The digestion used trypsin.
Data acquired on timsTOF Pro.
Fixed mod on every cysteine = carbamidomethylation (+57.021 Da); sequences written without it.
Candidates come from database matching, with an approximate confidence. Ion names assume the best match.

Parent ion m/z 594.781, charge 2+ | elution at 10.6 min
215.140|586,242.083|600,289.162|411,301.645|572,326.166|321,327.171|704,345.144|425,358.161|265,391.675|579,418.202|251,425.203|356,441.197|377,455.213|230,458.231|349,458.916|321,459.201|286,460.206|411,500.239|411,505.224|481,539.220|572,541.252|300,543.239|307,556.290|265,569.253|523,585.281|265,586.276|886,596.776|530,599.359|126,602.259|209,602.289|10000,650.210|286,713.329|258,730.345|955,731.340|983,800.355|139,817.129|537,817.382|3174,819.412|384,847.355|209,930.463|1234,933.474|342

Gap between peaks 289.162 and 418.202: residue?
Delta = 129.040; match: glutamate (E) (residue mass 129.043).

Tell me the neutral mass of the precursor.
Evaluating 2 × (m/z − 1.00728) gives 1187.547 Da.

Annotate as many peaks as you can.
289.162	y2
301.645	y5++
418.202	y3
441.197	b4-H2O
459.201	b4
569.253	b5-H2O
586.276	precursor-NH3++
602.289	y5
713.329	y6-NH3
730.345	y6
800.355	y7-NH3
817.382	y7
930.463	y8

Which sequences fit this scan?
EEISQPSENR - 0.99

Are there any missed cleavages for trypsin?
Zero.